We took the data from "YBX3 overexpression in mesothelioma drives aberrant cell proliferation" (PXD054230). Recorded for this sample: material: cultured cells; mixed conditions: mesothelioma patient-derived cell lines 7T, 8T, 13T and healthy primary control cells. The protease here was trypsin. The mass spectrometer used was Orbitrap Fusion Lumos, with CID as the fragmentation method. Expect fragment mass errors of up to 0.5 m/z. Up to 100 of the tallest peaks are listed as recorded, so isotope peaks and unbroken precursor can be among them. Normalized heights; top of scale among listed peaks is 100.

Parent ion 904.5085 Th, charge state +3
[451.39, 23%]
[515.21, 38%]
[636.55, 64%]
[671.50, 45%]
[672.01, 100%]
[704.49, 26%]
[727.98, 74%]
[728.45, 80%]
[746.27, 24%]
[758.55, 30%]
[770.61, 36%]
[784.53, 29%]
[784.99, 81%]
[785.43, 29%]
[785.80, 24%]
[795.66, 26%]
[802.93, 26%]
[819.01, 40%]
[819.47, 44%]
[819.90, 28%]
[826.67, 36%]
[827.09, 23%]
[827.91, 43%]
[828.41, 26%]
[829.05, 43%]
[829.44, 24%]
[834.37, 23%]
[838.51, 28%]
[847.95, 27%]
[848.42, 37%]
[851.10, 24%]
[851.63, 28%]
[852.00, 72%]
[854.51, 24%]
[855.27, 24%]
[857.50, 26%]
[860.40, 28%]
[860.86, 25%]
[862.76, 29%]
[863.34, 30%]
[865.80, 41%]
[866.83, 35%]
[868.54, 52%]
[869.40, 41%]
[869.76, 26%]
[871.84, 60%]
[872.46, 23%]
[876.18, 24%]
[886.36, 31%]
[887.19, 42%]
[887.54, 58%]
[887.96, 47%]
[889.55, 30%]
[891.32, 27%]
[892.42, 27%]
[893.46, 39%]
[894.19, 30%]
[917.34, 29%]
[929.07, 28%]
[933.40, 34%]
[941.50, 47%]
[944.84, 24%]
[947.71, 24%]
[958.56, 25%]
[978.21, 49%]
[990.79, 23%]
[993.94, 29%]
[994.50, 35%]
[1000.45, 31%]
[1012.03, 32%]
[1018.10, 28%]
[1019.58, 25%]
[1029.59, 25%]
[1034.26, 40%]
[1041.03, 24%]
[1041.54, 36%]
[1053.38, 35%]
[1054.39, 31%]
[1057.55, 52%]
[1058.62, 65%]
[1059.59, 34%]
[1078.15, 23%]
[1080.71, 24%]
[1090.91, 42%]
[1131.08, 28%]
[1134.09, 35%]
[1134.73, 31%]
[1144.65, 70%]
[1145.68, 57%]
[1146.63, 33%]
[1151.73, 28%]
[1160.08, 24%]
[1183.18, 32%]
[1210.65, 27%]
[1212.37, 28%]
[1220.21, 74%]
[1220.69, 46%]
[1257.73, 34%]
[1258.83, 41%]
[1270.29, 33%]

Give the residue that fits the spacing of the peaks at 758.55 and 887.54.
For a gap of 128.99, the match is glutamate (E), with residue mass 129.04.

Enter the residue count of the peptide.
23 amino acid residues.

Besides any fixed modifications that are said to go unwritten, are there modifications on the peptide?
Yes, modified as follows: a TMTpro tag on the N-terminus.

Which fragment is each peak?
b11 2+ 727.98; y11 1144.65; y8 887.54; y11 M+1 1145.68; y10 1057.55; b10 2+ 671.50; b13 2+ 827.91; y12 1257.73; y9 1000.45; y7 758.55; b12 2+ 784.53; y22 2+ 1131.08; b6 892.42; b7 1029.59

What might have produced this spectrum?
(+304.21)-FGAQLAHIQALISGIEAQLGDVR (0.99)

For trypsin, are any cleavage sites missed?
No missed cleavages.

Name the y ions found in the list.
y7, y8, y9, y10, y11, y12 and y22.